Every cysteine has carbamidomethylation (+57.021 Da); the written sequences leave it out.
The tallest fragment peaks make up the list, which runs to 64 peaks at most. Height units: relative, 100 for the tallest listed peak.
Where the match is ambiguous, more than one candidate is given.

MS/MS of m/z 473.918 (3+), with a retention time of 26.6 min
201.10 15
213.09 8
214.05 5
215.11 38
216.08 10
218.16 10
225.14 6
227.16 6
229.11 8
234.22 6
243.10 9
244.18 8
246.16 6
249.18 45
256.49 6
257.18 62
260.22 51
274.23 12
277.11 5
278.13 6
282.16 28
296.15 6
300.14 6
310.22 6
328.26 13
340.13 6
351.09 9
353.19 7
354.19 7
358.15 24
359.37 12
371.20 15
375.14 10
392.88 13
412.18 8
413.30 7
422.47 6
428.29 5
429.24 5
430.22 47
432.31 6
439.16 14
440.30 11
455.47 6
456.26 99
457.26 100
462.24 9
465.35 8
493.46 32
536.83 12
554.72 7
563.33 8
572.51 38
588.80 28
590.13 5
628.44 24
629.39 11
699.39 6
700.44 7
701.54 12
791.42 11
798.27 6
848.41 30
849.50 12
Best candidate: YIASHGYGVTPVR
Probability correct: 0.99
Modifications: none
Elemental formula: C65H98N18O18
Theoretical neutral mass: 1418.7306 Da
Bonds covered: 8 of 12
Source protein: Putative ring-cleaving dioxygenase MhqO (mhqO, P96693)
Position in protein: 234-246
Ion assignments:
249.18: a2
274.23: y2
277.11: b2
371.20: y3
493.46: y9^2
536.83: y10^2
572.51: y11^2
628.44: y6
791.42: y7
848.41: y8

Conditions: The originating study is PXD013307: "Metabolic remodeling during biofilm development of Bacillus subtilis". The analysed material came from Bacillus subtilis subsp. subtilis NCIB 3610 = ATCC 6051 = DSM 10. Cleaved with trypsin. Note that fragmentation was by HCD. Fragment m/z values are accurate only to about 0.5.